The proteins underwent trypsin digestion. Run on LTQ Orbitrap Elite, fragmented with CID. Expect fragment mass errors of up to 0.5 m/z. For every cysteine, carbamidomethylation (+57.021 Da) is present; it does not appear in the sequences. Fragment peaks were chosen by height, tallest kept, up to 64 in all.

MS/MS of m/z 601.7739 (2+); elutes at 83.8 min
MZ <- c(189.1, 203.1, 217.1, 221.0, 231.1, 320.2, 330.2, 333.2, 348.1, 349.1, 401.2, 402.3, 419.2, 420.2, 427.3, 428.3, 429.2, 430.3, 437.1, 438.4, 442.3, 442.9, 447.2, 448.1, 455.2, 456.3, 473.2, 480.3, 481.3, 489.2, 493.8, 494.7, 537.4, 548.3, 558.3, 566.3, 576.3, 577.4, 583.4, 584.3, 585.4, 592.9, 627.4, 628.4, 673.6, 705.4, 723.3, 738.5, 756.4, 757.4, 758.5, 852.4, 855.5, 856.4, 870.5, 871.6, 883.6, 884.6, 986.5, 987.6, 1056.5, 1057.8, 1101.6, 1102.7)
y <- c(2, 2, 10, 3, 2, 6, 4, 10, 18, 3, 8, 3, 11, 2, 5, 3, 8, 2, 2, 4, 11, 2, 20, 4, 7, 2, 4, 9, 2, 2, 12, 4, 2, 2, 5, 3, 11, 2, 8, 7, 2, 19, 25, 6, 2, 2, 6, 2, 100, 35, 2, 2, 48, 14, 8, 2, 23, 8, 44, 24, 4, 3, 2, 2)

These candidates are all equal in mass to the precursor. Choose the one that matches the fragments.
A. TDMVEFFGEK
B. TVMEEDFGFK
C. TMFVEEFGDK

Candidate A: TDMVEFFGEK. The b and y ion matches total 16 for A, 5 for B and 3 for C.

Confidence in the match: very strong
Peak assignments: 189.1: a2, 217.1: b2, 320.2: a3, 330.2: b3-H2O, 333.2: y3, 348.1: b3, 419.2: a4, 429.2: b4-H2O, 430.3: b4-H2O 13C, 447.2: b4, 448.1: b4 13C, 480.3: y4, 481.3: y4 13C, 493.8: y8++, 548.3: a5, 558.3: b5-H2O, 576.3: b5, 577.4: b5 13C, 592.9: prec-H2O++, 627.4: y5, 628.4: y5 13C, 705.4: b6-H2O, 723.3: b6, 738.5: y6-H2O, 756.4: y6, 757.4: y6 13C, 852.4: b7-H2O, 855.5: y7, 856.4: y7 13C, 870.5: b7, 871.6: b7 13C, 986.5: y8, 987.6: y8 13C, 1056.5: b9, 1101.6: y9